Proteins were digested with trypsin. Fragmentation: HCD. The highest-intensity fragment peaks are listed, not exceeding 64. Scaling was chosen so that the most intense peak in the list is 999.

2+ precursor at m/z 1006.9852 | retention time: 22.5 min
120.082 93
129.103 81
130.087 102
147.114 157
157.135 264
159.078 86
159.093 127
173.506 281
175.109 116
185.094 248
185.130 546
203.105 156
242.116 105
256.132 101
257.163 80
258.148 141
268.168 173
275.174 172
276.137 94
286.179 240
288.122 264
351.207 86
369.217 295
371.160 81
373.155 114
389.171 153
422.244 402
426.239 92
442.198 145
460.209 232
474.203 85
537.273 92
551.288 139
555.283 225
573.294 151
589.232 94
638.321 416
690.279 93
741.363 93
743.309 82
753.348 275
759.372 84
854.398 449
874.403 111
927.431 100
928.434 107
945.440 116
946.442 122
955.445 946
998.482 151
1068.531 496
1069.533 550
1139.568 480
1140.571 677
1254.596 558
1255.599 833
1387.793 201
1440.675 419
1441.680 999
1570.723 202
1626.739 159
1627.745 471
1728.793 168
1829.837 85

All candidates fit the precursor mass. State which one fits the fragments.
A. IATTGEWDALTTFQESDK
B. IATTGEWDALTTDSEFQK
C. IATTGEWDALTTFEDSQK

Choose B, IATTGEWDALTTDSEFQK.

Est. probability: 99%
Interpreted peaks:
F immonium 120.08
y1-H2O 129.10
y1-NH3 130.09
y1 147.11
a2 157.14
internal-TG 159.08
W immonium 159.09
internal-TT-CO 175.11
internal-TT-H2O 185.09
b2 185.13
internal-TT 203.11
y2-H2O 257.16
y2-NH3 258.15
b3-H2O 268.17
y2 275.17
internal-FQ 276.14
b3 286.18
internal-TGE 288.12
b4-H2O 369.22
internal-GEW 373.16
internal-TTGE 389.17
y3 422.24
b5-H2O 426.24
internal-TGEW 474.20
y4 551.29
b6-H2O 555.28
b6 573.29
y5 638.32
b7-H2O 741.36
y6 753.35
b7 759.37
y7 854.40
b8 874.40
b9-H2O 927.43
b9-H2O isotope 928.43
b9 945.44
b9 isotope 946.44
y8 955.45
y9 1068.53
y9 isotope 1069.53
y10 1139.57
y10 isotope 1140.57
y11 1254.60
y11 isotope 1255.60
y12 1440.68
y14 1626.74